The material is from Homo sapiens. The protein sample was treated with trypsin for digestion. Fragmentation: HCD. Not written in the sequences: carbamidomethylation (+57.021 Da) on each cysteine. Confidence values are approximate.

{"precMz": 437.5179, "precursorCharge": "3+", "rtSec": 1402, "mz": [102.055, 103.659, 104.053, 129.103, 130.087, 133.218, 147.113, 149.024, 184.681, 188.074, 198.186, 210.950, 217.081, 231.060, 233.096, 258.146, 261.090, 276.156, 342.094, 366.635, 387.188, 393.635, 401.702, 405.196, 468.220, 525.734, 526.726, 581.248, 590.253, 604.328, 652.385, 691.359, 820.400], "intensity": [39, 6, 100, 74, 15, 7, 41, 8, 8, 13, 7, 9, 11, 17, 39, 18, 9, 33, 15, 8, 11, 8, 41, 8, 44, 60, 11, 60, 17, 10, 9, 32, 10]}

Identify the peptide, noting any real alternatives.
MEN(+0.98)DESAKEEK (99%)

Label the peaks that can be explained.
147.113: y1
276.156: y2
405.196: y3
604.328: y5
691.359: y6
820.400: y7
468.220: y8++
525.734: y9++
590.253: y10++
261.090: b2
129.103: y1-H2O
130.087: y1-NH3
258.146: y2-H2O
387.188: y3-H2O
401.702: y7-H2O++
581.248: y10-H2O++
233.096: a2
217.081: internal ES
231.060: internal N(+0.98)D
102.055: imm. E
104.053: imm. M

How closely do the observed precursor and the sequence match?
With a calculated m/z of 437.5187, the error comes to -1.9 ppm.